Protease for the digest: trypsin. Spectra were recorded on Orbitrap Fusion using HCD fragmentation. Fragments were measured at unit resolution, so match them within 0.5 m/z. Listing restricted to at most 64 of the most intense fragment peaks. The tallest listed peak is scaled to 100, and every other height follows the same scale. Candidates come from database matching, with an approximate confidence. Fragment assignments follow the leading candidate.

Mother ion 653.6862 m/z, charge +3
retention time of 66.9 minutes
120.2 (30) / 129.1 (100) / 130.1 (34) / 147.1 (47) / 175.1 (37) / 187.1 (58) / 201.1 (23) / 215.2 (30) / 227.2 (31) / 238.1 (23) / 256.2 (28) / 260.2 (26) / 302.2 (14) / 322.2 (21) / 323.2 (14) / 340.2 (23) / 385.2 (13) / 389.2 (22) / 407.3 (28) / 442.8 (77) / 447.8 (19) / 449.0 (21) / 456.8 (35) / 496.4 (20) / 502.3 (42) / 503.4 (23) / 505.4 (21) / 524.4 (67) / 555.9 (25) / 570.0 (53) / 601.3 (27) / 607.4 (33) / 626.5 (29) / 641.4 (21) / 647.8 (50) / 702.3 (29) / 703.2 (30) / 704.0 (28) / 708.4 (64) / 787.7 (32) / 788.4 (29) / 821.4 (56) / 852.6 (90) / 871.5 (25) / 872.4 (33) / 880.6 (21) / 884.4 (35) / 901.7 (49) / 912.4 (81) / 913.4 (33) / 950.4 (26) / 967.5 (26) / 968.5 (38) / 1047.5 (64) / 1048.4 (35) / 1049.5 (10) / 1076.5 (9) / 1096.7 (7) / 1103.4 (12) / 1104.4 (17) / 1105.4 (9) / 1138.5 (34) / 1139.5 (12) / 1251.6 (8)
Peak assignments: y1 at 147.1, y2 at 260.2, y3 at 407.3, y5 at 607.4, y6 at 708.4, y7 at 821.4, y8 at 950.4, y9 at 1047.5, y9++ at 524.4, y13++ at 787.7, y14++ at 852.6, y15++ at 901.7, b2 at 256.2, b3 at 385.2, b7 at 912.4, b7++ at 456.8, b8++ at 505.4, b9 at 1138.5, b9++ at 570.0, b10 at 1251.6, b10++ at 626.5, y3-H2O at 389.2, b2-H2O at 238.1, b8-H2O++ at 496.4, a1 or y1-H2O at 129.1, prec-H2O+++ at 647.8, b7 M+1 at 913.4, y9 M+1 at 1048.4, b9 M+1 at 1139.5
Candidates, best first:
  (+27.99)-KVEERELPELTAEFIK - 0.65
  K(+27.99)VEERELPELTAEFIK - 0.05
The site of the modification is ambiguous.